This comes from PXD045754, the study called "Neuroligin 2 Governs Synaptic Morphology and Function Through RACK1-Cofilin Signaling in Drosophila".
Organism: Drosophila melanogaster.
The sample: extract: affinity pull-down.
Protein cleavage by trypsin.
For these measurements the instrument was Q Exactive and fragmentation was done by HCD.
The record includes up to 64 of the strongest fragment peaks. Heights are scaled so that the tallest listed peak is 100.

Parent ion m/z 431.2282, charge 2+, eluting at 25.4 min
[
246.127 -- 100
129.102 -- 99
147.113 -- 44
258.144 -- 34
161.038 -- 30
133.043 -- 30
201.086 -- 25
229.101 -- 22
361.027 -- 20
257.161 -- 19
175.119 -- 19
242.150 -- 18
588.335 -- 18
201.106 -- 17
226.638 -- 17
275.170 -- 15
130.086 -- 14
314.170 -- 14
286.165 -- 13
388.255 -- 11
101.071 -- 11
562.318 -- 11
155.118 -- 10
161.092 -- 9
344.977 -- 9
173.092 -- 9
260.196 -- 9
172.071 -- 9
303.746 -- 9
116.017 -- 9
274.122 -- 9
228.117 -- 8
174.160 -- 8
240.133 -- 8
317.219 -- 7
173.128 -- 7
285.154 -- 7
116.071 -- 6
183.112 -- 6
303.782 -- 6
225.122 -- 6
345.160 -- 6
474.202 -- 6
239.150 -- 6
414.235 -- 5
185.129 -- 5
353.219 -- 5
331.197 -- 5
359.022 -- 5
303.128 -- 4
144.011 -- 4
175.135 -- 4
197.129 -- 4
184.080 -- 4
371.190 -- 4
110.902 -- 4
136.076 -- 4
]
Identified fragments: y1+ 147.113, y2+ 275.170, y3+ 388.255, y5+ 588.335, b2+ 274.122, b3+ 345.160, b4+ 474.202, y1-H2O+ 129.102, y1-NH3+ 130.086, y2-H2O+ 257.161, y2-NH3+ 258.144, a1+ 133.043, a2+ 246.127, internal IAE 314.170, internal EIQ 371.190, immonium Q 101.071
First choice: C[Carbamidomethyl]IAEIQK, secure
Mods: carbamidomethylation on C1; Chemical formula: C36H64N10O12S; Calculated mass: 860.4426 Da; Precursor mass error: -0.9 ppm; Matched intensity: 52%; Cleavages seen: 5 of 6; From protein: Proteasome subunit beta (Prosbeta4, Q9VJJ0); Species: Drosophila melanogaster; Neutral mass: 860.442 Da; Order not shown by the fragments: C1-I2